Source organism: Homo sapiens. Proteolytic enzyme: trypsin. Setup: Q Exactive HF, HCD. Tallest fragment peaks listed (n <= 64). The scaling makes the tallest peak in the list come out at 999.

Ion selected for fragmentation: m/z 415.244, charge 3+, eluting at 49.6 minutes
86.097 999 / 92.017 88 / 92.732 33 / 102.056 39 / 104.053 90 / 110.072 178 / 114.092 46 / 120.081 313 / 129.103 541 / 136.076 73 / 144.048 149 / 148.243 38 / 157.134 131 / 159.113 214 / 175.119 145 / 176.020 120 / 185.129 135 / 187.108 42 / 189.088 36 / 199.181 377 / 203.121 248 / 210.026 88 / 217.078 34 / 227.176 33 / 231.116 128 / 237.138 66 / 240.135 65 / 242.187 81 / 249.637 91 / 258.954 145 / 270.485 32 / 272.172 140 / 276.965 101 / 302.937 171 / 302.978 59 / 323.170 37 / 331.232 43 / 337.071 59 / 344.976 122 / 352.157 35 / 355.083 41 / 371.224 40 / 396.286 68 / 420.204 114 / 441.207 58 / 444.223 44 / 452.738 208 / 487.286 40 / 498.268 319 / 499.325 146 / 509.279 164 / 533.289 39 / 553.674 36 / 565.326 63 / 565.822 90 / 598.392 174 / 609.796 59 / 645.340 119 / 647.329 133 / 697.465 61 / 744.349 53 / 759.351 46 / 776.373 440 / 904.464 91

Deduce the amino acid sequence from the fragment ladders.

The neutral mass of the precursor (m/z 415.244, 3+) is 1242.710 Da.

Here is the y series, read from the C-terminus and starting from water plus a proton (19.018):
y1 175.119: +156.101 = R
y3 420.204: +245.085 = a gap consistent with M + N
y4 533.289: +113.085 = L/I
y5 647.329: +114.040 = N
y6 776.373: +129.044 = E
y7 904.464: +128.091 = K
The gap from the last y ion to the whole peptide (MH+) is 339.25, which corresponds to a gap of unknown composition

Partial sequence: <339.25>KENL<245.085>R. I and L are not distinguished.

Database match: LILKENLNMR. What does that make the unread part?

339.25 Da is LIL, whose residues add up to 339.252.
245.085 Da is NM, whose residues add up to 245.083.
Whole peptide: calculated 1242.712 Da, measured 1242.710.

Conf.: 0.99
Peak annotations: 175.119 y1+ +R, 420.204 y3+ +NM, 533.289 y4+ +L, 647.329 y5+ +N, 776.373 y6+ +E, 904.464 y7+ +K, 452.738 y7++, 509.279 y8++ +L, 565.822 y9++ +I, 227.176 b2+ +LI, 759.351 y6-NH3+, 444.223 y7-NH3++, 199.181 a2+, 86.097 L/I immonium, 102.056 E immonium, 104.053 M immonium
Another precursor seems to contribute: MVVPAALK, 2+, precursor 414.75. Ions: 231.116 b2+, 331.232 y3+, 499.325 y5+, 598.392 y6+, 697.465 y7+